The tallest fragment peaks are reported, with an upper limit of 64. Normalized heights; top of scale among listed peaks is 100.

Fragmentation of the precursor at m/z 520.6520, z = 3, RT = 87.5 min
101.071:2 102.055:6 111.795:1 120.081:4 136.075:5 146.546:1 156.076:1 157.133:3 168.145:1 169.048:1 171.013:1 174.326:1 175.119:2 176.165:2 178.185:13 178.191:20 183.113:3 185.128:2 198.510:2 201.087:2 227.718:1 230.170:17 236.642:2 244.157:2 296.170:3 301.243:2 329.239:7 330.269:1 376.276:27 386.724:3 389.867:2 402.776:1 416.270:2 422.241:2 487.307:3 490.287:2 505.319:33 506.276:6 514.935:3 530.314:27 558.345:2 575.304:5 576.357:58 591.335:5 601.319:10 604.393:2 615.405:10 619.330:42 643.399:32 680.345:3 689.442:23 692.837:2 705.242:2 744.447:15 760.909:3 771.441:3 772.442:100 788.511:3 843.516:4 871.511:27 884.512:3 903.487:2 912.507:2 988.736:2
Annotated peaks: [(376.276, "y1 +K(+229.16)"), (505.319, "y2 +E"), (576.357, "y3 +A"), (689.442, "y4 +L"), (788.511, "y5 +V"), (329.239, "b1 +(+229.16)-V"), (416.270, "b2 +S"), (530.314, "b4 +GG"), (643.399, "b5 +L"), (772.442, "b6 +E"), (871.511, "b7 +V"), (487.307, "y2-H2O"), (244.157, "y2-H2O 2+"), (558.345, "y3-H2O"), (301.243, "a1"), (615.405, "a5"), (744.447, "a6"), (843.516, "a7"), (157.133, "int. LA-CO"), (185.128, "int. LA"), (201.087, "int. AE"), (102.055, "immonium E"), (230.170, "intact tag")]
Ranking:
1. (+229.16)-VSGGLEVLAEK(+229.16)	99%
Modifications: a TMT 6/10/11-plex tag on the N-terminus and a TMT 6/10/11-plex tag on K11
Mass error: +0.4 ppm

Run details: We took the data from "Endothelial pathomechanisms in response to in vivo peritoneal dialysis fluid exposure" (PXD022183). Derived from Homo sapiens. The sample was digested using trypsin. The mass spectrometer used was Q Exactive, with HCD as the fragmentation method.